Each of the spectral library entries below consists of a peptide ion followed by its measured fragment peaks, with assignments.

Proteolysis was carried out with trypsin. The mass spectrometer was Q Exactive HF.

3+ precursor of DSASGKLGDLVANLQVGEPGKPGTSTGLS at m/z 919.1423
<mz>120.081</mz><i>0.165</i>
<mz>129.102</mz><i>0.618</i>
<mz>143.118</mz><i>0.144</i> int LG-CO
<mz>155.081</mz><i>0.090</i> int PG
<mz>171.113</mz><i>0.125</i> int LG
<mz>175.072</mz><i>0.140</i> a2
<mz>183.112</mz><i>0.162</i>
<mz>185.056</mz><i>0.182</i> b2-H2O
<mz>186.087</mz><i>0.267</i> int AN
<mz>186.123</mz><i>0.292</i> int GK
<mz>187.072</mz><i>0.108</i> int GE
<mz>187.144</mz><i>0.133</i>
<mz>200.139</mz><i>0.245</i> int NL-CO
<mz>201.123</mz><i>0.100</i> y2-H2O
<mz>203.065</mz><i>0.123</i> b2
<mz>219.133</mz><i>0.096</i> y2
<mz>228.135</mz><i>0.220</i> int NL
<mz>242.150</mz><i>0.164</i> int LQ
<mz>254.149</mz><i>0.124</i>
<mz>256.093</mz><i>0.255</i> b3-H2O
<mz>256.127</mz><i>0.119</i> int PGT
<mz>273.156</mz><i>0.090</i> int SGK
<mz>283.176</mz><i>0.982</i> int PGK
<mz>285.156</mz><i>0.169</i> int VAN
<mz>286.141</mz><i>0.138</i> int LGD
<mz>299.172</mz><i>0.204</i> int ANL
<mz>312.157</mz><i>0.136</i>
<mz>343.164</mz><i>0.095</i>
<mz>356.196</mz><i>0.104</i>
<mz>361.132</mz><i>0.099</i> b4
<mz>410.205</mz><i>0.100</i>
<mz>522.276</mz><i>0.092</i> b11++
<mz>538.298</mz><i>0.153</i> int PGKPGT
<mz>546.254</mz><i>0.110</i> b6
<mz>586.316</mz><i>0.157</i>
<mz>596.308</mz><i>0.119</i>
<mz>614.313</mz><i>0.227</i>
<mz>625.331</mz><i>0.094</i>
<mz>641.332</mz><i>0.090</i> b7-H2O
<mz>659.334</mz><i>0.210</i> b7
<mz>671.359</mz><i>0.182</i> b14++
<mz>701.342</mz><i>0.197</i> y8-H2O
<mz>716.357</mz><i>0.096</i> b8
<mz>719.356</mz><i>1.000</i> y8
<mz>726.378</mz><i>0.111</i> b15-H2O++
<mz>770.434</mz><i>0.114</i>
<mz>783.402</mz><i>0.264</i>
<mz>831.381</mz><i>0.247</i> b9
<mz>832.397</mz><i>0.106</i>
<mz>847.448</mz><i>0.094</i> y9
<mz>868.477</mz><i>0.094</i>
<mz>896.489</mz><i>0.237</i>
<mz>926.456</mz><i>0.105</i> b10-H2O
<mz>944.469</mz><i>0.475</i> b10
<mz>965.492</mz><i>0.086</i>
<mz>983.513</mz><i>0.117</i> y11-H2O
<mz>1001.526</mz><i>0.910</i> y11
<mz>1043.538</mz><i>0.236</i> b11
<mz>1114.575</mz><i>0.246</i> b12
<mz>1115.557</mz><i>0.095</i>
<mz>1130.573</mz><i>0.092</i> y12
<mz>1187.579</mz><i>0.260</i> y13
<mz>1228.607</mz><i>0.219</i> b13
<mz>1286.651</mz><i>0.134</i> y14
Probability: 0.99

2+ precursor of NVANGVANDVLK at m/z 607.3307
<mz>120.081</mz><i>0.138</i>
<mz>127.087</mz><i>0.127</i>
<mz>129.102</mz><i>0.511</i> y1-H2O
<mz>130.086</mz><i>0.123</i> y1-NH3
<mz>136.075</mz><i>0.247</i>
<mz>139.053</mz><i>0.042</i>
<mz>141.102</mz><i>0.205</i>
<mz>141.378</mz><i>0.039</i>
<mz>143.118</mz><i>0.049</i>
<mz>145.097</mz><i>0.064</i>
<mz>147.113</mz><i>0.135</i> y1
<mz>150.524</mz><i>0.040</i>
<mz>156.076</mz><i>0.049</i>
<mz>169.097</mz><i>0.226</i>
<mz>169.166</mz><i>0.053</i>
<mz>171.112</mz><i>0.074</i>
<mz>173.093</mz><i>0.067</i>
<mz>173.128</mz><i>0.061</i>
<mz>175.119</mz><i>0.110</i>
<mz>183.150</mz><i>0.048</i>
<mz>185.093</mz><i>0.059</i>
<mz>185.164</mz><i>0.072</i>
<mz>186.087</mz><i>0.075</i>
<mz>186.123</mz><i>1.000</i> a2
<mz>187.107</mz><i>0.055</i>
<mz>197.092</mz><i>0.072</i> b2-NH3
<mz>199.107</mz><i>0.079</i>
<mz>201.123</mz><i>0.100</i>
<mz>212.103</mz><i>0.047</i>
<mz>213.088</mz><i>0.059</i>
<mz>214.118</mz><i>0.298</i> b2
<mz>226.118</mz><i>0.065</i>
<mz>227.102</mz><i>0.076</i>
<mz>230.115</mz><i>0.055</i>
<mz>242.186</mz><i>0.065</i> y2-H2O
<mz>260.197</mz><i>0.066</i> y2
<mz>267.145</mz><i>0.049</i> b3-H2O
<mz>268.167</mz><i>0.046</i>
<mz>271.139</mz><i>0.065</i> int NGV
<mz>285.155</mz><i>0.090</i> b3
<mz>288.201</mz><i>0.044</i>
<mz>301.114</mz><i>0.119</i> int AND
<mz>302.794</mz><i>0.072</i>
<mz>302.835</mz><i>0.244</i>
<mz>303.203</mz><i>0.050</i>
<mz>329.144</mz><i>0.077</i> int NDV
<mz>341.218</mz><i>0.052</i>
<mz>359.261</mz><i>0.053</i> y3
<mz>361.197</mz><i>0.311</i>
<mz>375.889</mz><i>0.051</i>
<mz>400.186</mz><i>0.065</i>
<mz>435.273</mz><i>0.094</i>
<mz>466.763</mz><i>0.048</i>
<mz>570.359</mz><i>0.252</i>
<mz>588.330</mz><i>0.066</i> y5
<mz>659.365</mz><i>0.153</i> y6
<mz>759.376</mz><i>0.279</i>
<mz>815.464</mz><i>0.108</i> y8
<mz>830.387</mz><i>0.062</i>
<mz>929.512</mz><i>0.055</i> y9
<mz>1000.543</mz><i>0.106</i> y10
Probability: 0.99

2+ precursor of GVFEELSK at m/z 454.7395
<mz>120.081</mz><i>0.861</i> imm(F)
<mz>127.086</mz><i>0.092</i>
<mz>129.092</mz><i>0.062</i>
<mz>129.102</mz><i>1.000</i> a2
<mz>130.086</mz><i>0.064</i> y1-NH3
<mz>130.748</mz><i>0.038</i>
<mz>136.075</mz><i>0.056</i>
<mz>143.118</mz><i>0.043</i>
<mz>147.113</mz><i>0.116</i> y1
<mz>147.857</mz><i>0.039</i>
<mz>155.081</mz><i>0.075</i>
<mz>157.097</mz><i>0.113</i> b2
<mz>159.075</mz><i>0.040</i>
<mz>173.128</mz><i>0.040</i> int LS-CO
<mz>173.600</mz><i>0.037</i>
<mz>175.119</mz><i>0.175</i>
<mz>187.111</mz><i>0.054</i>
<mz>187.144</mz><i>0.042</i>
<mz>197.127</mz><i>0.048</i>
<mz>201.122</mz><i>0.044</i> int LS
<mz>212.104</mz><i>0.037</i>
<mz>215.136</mz><i>0.039</i>
<mz>216.134</mz><i>0.064</i> y2-H2O
<mz>218.431</mz><i>0.069</i>
<mz>234.144</mz><i>0.241</i> y2
<mz>249.123</mz><i>0.191</i> int FE-CO
<mz>259.092</mz><i>0.066</i> int EE
<mz>273.710</mz><i>0.042</i>
<mz>277.119</mz><i>0.239</i> int FE
<mz>279.113</mz><i>0.044</i>
<mz>303.953</mz><i>0.039</i>
<mz>347.230</mz><i>0.187</i> y3
<mz>406.160</mz><i>0.228</i> int FEE
<mz>458.260</mz><i>0.043</i> y4-H2O
<mz>476.273</mz><i>0.049</i> y4
<mz>587.302</mz><i>0.071</i> y5-H2O
<mz>601.404</mz><i>0.054</i>
<mz>605.310</mz><i>0.134</i> y5
<mz>721.646</mz><i>0.041</i>
<mz>752.380</mz><i>0.168</i> y6
<mz>755.476</mz><i>0.111</i>
<mz>775.423</mz><i>0.042</i>
Probability: 0.99